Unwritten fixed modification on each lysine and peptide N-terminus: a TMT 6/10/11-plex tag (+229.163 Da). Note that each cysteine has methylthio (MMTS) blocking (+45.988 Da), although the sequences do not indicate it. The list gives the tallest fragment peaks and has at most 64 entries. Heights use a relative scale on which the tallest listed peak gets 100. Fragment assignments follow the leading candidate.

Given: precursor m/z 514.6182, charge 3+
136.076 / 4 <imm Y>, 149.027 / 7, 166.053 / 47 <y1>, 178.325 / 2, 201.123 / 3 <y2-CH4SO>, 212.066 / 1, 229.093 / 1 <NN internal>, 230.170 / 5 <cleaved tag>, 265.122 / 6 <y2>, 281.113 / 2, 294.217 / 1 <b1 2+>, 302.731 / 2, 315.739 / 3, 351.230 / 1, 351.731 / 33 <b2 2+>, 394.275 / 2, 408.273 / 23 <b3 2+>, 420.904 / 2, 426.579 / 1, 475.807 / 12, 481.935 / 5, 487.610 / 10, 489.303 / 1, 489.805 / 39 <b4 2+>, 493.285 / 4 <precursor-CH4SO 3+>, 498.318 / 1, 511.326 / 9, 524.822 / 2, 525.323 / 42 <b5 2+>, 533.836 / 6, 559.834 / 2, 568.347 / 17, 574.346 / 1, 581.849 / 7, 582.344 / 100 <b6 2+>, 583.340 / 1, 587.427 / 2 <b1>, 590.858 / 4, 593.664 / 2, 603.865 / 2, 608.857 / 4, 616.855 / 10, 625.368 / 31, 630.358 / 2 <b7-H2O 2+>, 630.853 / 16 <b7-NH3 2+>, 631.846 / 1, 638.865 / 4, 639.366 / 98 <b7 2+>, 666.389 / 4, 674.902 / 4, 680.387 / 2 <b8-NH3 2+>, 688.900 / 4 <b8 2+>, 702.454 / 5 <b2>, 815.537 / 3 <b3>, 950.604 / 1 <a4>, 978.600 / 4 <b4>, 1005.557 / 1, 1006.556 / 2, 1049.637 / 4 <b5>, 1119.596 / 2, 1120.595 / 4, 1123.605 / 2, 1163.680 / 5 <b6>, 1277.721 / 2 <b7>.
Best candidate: KDLYANNVM(ox)
Reliability: firm, 99%
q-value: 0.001
Taxon: Mus musculus
Termini: one end was not made by the enzyme
Residues whose order the peaks leave open: none

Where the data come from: In terms of species, the sample is from Mus musculus. The digestion used trypsin. MS/MS acquired on Orbitrap Fusion Lumos.